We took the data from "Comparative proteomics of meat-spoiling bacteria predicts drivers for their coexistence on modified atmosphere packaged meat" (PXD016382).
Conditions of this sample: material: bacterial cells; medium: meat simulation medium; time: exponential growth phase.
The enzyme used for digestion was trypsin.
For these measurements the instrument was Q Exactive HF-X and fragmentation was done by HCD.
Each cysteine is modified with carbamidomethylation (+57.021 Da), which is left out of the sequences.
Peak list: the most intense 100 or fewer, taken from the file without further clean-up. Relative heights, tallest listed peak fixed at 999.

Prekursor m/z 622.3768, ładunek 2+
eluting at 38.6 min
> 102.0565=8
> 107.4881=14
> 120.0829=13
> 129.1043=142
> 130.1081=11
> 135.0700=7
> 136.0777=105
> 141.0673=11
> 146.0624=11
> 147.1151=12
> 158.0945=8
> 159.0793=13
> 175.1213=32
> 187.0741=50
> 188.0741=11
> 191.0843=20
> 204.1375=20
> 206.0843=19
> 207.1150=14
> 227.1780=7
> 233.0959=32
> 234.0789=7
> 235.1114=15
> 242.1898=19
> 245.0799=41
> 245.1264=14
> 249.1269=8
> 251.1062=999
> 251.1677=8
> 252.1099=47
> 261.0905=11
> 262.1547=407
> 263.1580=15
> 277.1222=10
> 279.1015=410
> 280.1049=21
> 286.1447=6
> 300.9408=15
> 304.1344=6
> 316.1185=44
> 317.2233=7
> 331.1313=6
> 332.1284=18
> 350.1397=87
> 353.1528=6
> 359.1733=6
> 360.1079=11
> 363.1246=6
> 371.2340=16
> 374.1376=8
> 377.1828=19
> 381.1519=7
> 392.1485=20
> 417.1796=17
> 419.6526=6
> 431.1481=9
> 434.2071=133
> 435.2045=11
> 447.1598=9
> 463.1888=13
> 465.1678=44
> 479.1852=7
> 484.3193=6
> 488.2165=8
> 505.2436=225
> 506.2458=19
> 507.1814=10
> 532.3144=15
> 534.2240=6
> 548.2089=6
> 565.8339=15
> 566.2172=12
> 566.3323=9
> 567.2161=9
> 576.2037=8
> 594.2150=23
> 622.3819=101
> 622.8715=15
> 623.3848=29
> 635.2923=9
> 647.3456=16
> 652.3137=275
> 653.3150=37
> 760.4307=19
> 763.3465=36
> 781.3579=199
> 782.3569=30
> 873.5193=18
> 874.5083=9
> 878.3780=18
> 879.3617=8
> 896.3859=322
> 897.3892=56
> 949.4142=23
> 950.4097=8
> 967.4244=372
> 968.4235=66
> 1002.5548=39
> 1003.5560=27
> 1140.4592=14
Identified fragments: 147.1151 -> y1 +K; 204.1375 -> y2 +G; 317.2233 -> y3 +I; 532.3144 -> y6 +GGT; 647.3456 -> y7 +D; 760.4307 -> y8 +I; 873.5193 -> y9 +L; 1002.5548 -> y10 +E; 565.8339 -> y11²⁺ +K; 242.1898 -> b2 +LK; 371.2340 -> b3 +E; 484.3193 -> b4 +L; 129.1043 -> y1-H2O; 102.0565 -> imm(E); 130.1081 -> y1-H2O iso1; 566.3323 -> y11²⁺ iso1; 1003.5560 -> y10 iso1
Proposed peptide: LKELIDGGTIGK, probability 90%
Calculated monoisotopic mass: 1242.7184 Da; Precursor mass error: +16.6 ppm; Matched intensity: 8%; Bond coverage: 9 of 11; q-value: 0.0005
Probably co-isolated: DYADEFAGDSR, 2+, precursor 623.26. Ions: 175.1213 -> y1; 262.1547 -> y2; 279.1015 -> b2; 350.1397 -> b3; 377.1828 -> y3; 434.2071 -> y4; 465.1678 -> b4; 505.2436 -> y5; 594.2150 -> b5; 652.3137 -> y6; 781.3579 -> y7; 896.3859 -> y8; 967.4244 -> y9